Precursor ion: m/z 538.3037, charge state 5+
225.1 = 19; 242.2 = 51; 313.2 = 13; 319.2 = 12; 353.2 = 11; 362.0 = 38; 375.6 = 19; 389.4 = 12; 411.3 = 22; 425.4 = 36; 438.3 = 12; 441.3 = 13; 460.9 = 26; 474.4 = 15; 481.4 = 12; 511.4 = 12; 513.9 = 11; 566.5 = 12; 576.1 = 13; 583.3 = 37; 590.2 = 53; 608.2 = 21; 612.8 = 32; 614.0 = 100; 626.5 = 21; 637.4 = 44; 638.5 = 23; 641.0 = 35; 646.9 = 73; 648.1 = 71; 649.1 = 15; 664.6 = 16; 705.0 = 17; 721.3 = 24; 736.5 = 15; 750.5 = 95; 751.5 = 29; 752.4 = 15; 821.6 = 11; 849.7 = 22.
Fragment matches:
626.5 → y5
474.4 → y8 2+ +IHA
583.3 → y10 2+ +SM
513.9 → y13 3+ +MLE
590.2 → y15 3+ +TQ
614.0 → y16 3+ +A
646.9 → y17 3+ +V
242.2 → b2 +LQ
313.2 → b3 +A
441.3 → b4 +K
637.4 → b6 +PV
319.2 → b6 2+
750.5 → b7 +I
849.7 → b8 +V
425.4 → b8 2+
460.9 → b9 2+ +A
641.0 → b12 2+ +TQM
821.6 → a8
511.4 → b10 2+ or y4-H2O
638.5 → b6 isotope
751.5 → b7 isotope
Rank 1: LQAKPVIVATQMLESMIHAPRPTR, 99%
Modified residues: none | Chemical formula: C118H203N35O32S2 | Error: +1.7 ppm | Bonds covered: 12 of 23 | Measured neutral mass: 2686.482 Da

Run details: The sample analysed here came from Cutibacterium granulosum DSM 20700. The peptides result from digestion with trypsin. Note that the data were acquired on Orbitrap Fusion Lumos with CID fragmentation. The fragment scans are low resolution (about ±0.5 m/z).